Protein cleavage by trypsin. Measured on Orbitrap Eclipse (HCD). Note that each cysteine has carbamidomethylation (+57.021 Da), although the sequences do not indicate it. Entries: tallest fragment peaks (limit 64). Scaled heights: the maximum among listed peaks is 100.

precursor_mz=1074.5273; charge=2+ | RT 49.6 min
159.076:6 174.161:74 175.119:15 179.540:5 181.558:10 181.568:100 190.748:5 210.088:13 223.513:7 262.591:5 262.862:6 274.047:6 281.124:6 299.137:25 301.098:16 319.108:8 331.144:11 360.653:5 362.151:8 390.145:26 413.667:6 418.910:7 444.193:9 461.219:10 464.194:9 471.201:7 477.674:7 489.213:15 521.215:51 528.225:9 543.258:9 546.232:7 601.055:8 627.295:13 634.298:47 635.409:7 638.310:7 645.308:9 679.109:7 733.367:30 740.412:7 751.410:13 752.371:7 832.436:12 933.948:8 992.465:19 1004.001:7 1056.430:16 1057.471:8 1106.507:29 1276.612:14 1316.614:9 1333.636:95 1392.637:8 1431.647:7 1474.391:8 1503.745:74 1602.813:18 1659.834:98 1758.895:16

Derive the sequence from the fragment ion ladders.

Precursor record: m/z 1074.5273 | charge 2+ | neutral mass 2147.040 Da.

Start at 19.018 (water plus a proton) and follow the y series from the C-terminus:
y1 175.119: +156.101 = R
y3 464.194: +289.075 = a gap that could be C(+57.02) + E
y4 521.215: +57.021 = G
y5 634.298: +113.083 = L/I
y6 733.367: +99.069 = V
y7 832.436: +99.069 = V
y8 992.465: +160.029 = C(+57.02)
y9 1106.507: +114.042 = N
y(n) 1276.612: +170.105 = a gap that could be A + V, or G + L/I
y(n) 1333.636: +57.024 = G
y(n) 1503.745: +170.109 = a gap that could be A + V, or G + L/I
y(n) 1602.813: +99.068 = V
y(n) 1659.834: +57.021 = G
y(n) 1758.895: +99.061 = V
The gap from the last y ion to the whole peptide (MH+) is 389.15, which corresponds to a gap that this step does not resolve

The b ladder begins at 1.007 (a proton) and is read from the N-terminus:
b2 159.076: +158.069 = a gap that could be A + S, or G + T
b3 319.108: +160.032 = C(+57.02)
b4 390.145: +71.037 = A
b5 489.213: +99.068 = V
b6 546.232: +57.019 = G
b7 645.308: +99.076 = V
b(n) 1316.614: +671.306 = a gap that this step does not resolve

Combined: <gap 158.069>CAVGV<gap 170.109>G<gap 170.105>NCVVLG<gap 289.075>R. These steps give only the mass of each gap. Leu and Ile weigh the same, so both are written L.

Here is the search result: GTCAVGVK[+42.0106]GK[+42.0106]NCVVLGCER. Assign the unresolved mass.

GT weighs 158.069, for the gap of 158.069.
K[+42.0106] weighs 170.106, for the gap of 170.109.
K[+42.0106] weighs 170.106, for the gap of 170.105.
C[+57.0215]E weighs 289.073, for the gap of 289.075.
Its calculated mass is 2147.029 Da, and the precursor gives 2147.040.

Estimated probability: 90%
Assignments: b(2) (159.076); y(1) (175.119); b(3)-H2O (301.098); b(3) (319.108); int(CAV) (331.144); a(4) (362.151); b(4) (390.145); a(5) (461.219); y(3) (464.194); b(5)-H2O (471.201); b(5) (489.213); y(4) (521.215); b(6)-H2O (528.225); b(6) (546.232); b(7)-H2O (627.295); y(5) (634.298); b(7) (645.308); y(6) (733.367); y(12)^2+ (752.371); y(7) (832.436); y(8) (992.465); y(9) (1106.507); y(10) (1276.612); b(12) (1316.614); y(11) (1333.636); y(12) (1503.745); y(13) (1602.813); y(14) (1659.834); y(15) (1758.895)